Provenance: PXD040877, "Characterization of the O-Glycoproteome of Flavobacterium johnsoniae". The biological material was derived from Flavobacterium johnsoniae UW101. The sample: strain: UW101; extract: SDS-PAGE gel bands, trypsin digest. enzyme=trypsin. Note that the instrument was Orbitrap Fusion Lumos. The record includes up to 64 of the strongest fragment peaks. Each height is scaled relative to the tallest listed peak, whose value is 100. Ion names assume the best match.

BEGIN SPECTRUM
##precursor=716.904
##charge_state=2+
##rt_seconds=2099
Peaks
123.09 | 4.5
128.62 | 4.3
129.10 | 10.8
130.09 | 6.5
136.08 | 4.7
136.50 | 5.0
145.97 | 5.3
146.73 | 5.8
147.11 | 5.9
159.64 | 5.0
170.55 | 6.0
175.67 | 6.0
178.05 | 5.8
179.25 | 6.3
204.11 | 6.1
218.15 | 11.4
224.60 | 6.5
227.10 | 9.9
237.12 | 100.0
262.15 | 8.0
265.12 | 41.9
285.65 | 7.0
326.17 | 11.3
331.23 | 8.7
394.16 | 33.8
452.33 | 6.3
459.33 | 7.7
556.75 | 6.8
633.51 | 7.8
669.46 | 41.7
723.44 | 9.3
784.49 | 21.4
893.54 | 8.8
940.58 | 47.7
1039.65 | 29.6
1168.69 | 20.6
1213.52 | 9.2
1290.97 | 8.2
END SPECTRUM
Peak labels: y1 = 147.11, y2 = 218.15, y3 = 331.23, y4 = 459.33, y6 = 669.46, y7 = 784.49, y9 = 940.58, y10 = 1039.65, y11 = 1168.69, b2 = 265.12, b3 = 394.16, y1-H2O = 129.10, y1-NH3 = 130.09, a2 = 237.12, int DPI = 326.17, immonium Y = 136.08
Call: TYEVGVDPIKLAK [99%]
Modifications: none
Molecular formula: C66H109N15O20
Calculated monoisotopic mass: 1431.7973 Da
Share of listed intensity explained: 73%
Backbone bonds with an ion: 9 of 12
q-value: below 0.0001
From protein: Heavy metal efflux pump, CzcA family (Fjoh_2731, A5FGC2)
Observed mass: 1431.793 Da